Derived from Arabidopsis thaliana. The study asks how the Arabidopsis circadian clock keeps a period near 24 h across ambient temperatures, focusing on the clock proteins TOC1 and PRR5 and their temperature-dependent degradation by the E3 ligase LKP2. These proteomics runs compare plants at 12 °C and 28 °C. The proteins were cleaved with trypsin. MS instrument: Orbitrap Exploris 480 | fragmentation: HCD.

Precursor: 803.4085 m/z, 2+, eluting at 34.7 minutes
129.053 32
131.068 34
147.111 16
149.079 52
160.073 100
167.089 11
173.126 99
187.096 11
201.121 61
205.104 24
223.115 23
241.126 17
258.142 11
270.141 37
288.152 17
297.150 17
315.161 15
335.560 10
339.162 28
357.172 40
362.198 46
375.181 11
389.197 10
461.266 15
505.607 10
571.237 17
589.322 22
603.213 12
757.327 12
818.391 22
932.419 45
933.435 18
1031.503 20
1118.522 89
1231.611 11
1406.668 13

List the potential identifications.
#1 SISSLSVNNDQVSQK - 0.99

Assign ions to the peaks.
y1 at 147.111, a2 at 173.126, b2 at 201.121, y2-NH3 at 258.142, b3-H2O at 270.141, b3 at 288.152, int QVS-H2O at 297.150, int QVS at 315.161, b4-H2O at 357.172, y3 at 362.198, b4 at 375.181, y4 at 461.266, y5 at 589.322, y7 at 818.391, y8 at 932.419, y9 at 1031.503, y10 at 1118.522, y11 at 1231.611

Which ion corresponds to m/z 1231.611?
The peak at m/z 1231.611 is assigned to y11, which represents the last 11 residues (LSVNNDQVSQK), charge 1+.